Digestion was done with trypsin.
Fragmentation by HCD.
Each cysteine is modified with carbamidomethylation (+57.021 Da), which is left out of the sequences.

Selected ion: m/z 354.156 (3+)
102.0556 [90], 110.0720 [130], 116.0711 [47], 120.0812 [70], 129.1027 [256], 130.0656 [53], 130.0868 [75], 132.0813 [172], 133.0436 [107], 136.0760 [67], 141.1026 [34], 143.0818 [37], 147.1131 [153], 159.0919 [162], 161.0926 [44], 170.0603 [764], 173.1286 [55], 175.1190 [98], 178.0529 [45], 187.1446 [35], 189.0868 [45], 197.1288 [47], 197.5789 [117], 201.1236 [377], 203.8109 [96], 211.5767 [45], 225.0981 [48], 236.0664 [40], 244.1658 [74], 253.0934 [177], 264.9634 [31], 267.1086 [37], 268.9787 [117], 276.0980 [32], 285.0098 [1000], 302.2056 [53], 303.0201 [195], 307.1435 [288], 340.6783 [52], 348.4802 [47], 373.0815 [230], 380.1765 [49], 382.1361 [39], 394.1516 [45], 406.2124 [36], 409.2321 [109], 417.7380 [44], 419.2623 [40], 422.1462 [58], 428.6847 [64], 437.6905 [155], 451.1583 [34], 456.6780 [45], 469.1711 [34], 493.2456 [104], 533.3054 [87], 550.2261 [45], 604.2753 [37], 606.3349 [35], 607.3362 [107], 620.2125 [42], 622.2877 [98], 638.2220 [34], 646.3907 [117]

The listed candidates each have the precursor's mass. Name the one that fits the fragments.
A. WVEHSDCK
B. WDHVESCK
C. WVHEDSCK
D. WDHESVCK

Answer: D
Matched b and y ions: 3 for A, 5 for B, 3 for C and 7 for D.

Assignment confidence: very strong
Annotated peaks: 147.1131 y(1)+ | 307.1435 y(2)+ | 406.2124 y(3)+ | 493.2456 y(4)+ | 622.2877 y(5)+ | 380.1765 y(6)++ | 437.6905 y(7)++ | 129.1027 y(1)-H2O+ | 130.0868 y(1)-NH3+ | 604.2753 y(5)-H2O+ | 428.6847 y(7)-H2O++ | 348.4802 prec-NH3+++ | 102.0556 immonium E | 110.0720 immonium H | 133.0436 immonium C(cam) | 159.0919 immonium W